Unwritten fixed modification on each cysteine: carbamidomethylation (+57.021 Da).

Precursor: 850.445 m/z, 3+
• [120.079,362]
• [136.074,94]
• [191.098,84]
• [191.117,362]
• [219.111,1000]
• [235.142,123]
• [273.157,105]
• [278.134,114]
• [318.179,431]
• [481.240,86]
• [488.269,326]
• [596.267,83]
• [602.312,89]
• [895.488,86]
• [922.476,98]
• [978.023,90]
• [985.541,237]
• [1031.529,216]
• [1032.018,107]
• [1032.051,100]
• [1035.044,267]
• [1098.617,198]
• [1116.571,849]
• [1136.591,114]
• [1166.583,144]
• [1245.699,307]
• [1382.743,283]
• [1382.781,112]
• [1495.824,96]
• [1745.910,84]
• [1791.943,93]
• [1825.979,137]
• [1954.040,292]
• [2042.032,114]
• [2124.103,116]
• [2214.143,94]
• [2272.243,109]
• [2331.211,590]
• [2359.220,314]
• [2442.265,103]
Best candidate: FAVYDQSATALHFLGRVANPLSTA
ID confidence: 99%
Matched intensity: 83%
Bond coverage: 14 of 23
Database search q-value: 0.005
Source protein: Angiotensinogen (AGT, P01019)
Matched peaks: 120.079 = imm F; 136.074 = imm Y; 191.098 = y2; 191.117 = a2; 219.111 = b2; 278.134 = y3; 318.179 = b3; 481.240 = b4; 488.269 = y5; 596.267 = b5; 602.312 = y6; 985.541 = y10; 1031.529 = b19++; 1035.044 = y20++; 1098.617 = y11; 1116.571 = y21++; 1136.591 = b21++; 1245.699 = y12; 1382.743 = y13; 1495.824 = y14; 1825.979 = y18; 1954.040 = y19; 2214.143 = y21-H2O; 2331.211 = y22; 2359.220 = b22; 2442.265 = b23-H2O

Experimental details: Sample: Homo sapiens. Conditions of this sample: material: citrate plasma; extract: peptides (anion exchange enrichment, C18 SPE); clinical group: SARS-CoV-2 negative control. Protease: none. The instrument used was Q Exactive Plus.